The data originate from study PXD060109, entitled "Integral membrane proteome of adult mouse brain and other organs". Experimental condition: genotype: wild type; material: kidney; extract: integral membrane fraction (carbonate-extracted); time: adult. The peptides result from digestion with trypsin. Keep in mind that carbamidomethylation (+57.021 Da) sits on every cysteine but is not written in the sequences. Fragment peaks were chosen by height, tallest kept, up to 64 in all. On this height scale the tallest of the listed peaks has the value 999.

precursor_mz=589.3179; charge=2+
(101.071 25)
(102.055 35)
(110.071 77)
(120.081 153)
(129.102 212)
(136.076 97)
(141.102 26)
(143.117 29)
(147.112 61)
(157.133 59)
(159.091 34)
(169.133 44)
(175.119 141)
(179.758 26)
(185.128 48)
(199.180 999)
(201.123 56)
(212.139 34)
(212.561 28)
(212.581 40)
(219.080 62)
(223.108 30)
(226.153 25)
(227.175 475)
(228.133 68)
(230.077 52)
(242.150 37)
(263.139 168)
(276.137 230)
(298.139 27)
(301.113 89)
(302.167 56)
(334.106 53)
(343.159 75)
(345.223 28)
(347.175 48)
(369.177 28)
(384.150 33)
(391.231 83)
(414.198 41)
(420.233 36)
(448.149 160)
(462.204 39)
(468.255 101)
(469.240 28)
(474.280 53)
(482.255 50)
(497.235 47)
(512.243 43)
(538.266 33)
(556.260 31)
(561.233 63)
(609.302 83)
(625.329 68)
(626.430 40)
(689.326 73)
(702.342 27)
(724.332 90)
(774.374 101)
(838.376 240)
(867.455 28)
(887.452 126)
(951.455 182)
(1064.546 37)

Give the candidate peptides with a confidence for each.
LIINDAM(+15.99)KPF
Match probability: 99%

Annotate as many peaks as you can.
m/z 263.139: y2
m/z 391.231: y3
m/z 538.266: y4
m/z 609.302: y5
m/z 724.332: y6
m/z 838.376: y7
m/z 951.455: y8
m/z 1064.546: y9
m/z 227.175: b2
m/z 774.374: y7-CH4SO
m/z 199.180: a2
m/z 219.080: internal AM(+15.99)
m/z 226.153: internal KP
m/z 228.133: internal IN
m/z 230.077: internal ND
m/z 276.137: internal M(+15.99)K
m/z 301.113: internal NDA
m/z 334.106: internal DAM(+15.99)
m/z 343.159: internal IND
m/z 347.175: internal AM(+15.99)K
m/z 414.198: internal INDA
m/z 448.149: internal NDAM(+15.99)
m/z 462.204: internal DAM(+15.99)K
m/z 120.081: immonium F

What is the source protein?
Low-density lipoprotein receptor-related protein 2 (Lrp2, A2ARV4), residues 4268 to 4277.